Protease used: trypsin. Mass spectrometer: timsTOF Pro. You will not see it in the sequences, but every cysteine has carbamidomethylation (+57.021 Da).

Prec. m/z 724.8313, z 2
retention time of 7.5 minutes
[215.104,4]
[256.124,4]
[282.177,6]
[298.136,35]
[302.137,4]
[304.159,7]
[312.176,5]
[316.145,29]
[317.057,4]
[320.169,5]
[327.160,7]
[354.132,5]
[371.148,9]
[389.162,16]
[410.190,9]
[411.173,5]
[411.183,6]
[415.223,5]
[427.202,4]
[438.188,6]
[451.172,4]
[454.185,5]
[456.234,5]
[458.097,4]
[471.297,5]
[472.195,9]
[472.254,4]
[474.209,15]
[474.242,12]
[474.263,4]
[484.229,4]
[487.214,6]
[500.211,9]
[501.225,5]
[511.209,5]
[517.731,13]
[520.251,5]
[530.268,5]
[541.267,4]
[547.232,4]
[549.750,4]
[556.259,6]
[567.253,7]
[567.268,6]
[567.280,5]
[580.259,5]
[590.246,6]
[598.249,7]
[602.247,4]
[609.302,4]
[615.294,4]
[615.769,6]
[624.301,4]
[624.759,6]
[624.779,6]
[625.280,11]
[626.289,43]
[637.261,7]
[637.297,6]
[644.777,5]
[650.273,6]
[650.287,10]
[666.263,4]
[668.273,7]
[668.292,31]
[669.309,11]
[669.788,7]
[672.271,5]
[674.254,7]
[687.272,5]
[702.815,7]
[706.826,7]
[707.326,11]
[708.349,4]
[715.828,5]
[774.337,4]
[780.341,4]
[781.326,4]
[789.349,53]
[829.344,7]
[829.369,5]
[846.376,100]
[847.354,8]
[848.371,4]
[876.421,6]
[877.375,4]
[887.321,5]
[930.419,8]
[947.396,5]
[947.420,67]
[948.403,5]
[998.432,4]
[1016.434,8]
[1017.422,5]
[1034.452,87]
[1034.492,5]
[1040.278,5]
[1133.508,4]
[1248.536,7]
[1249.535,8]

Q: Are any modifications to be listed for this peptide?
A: None to report.

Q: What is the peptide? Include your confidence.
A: LSDVSTGYAQDHR
Confidence: almost certain

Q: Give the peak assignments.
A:
312.176 y2
427.202 y3
626.289 y5
789.349 y6
846.376 y7
947.420 y8
474.209 y8(2+)
1034.452 y9
517.731 y9(2+)
1133.508 y10
567.268 y10(2+)
1248.536 y11
624.779 y11(2+)
668.292 y12(2+)
316.145 b3
415.223 b4
829.369 y7-17
930.419 y8-17
1016.434 y9-18
1017.422 y9-17
615.769 y11-18(2+)
298.136 b3-18
484.229 b5-18
876.421 b9-18
715.828 precursor-18(2+)
389.162 int(SDVS)
1249.535 y11+i

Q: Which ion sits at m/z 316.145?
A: Peak at m/z 316.145, assigned b3: the first 3 residues (LSD), charge 1+.

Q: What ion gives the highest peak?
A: The m/z 846.376 peak is y7, meaning the last 7 residues (GYAQDHR), charge 1+.

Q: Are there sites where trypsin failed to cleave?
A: Missed sites: 0.

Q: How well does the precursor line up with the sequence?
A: The calculated m/z is 724.8419, so the error is -14.6 ppm.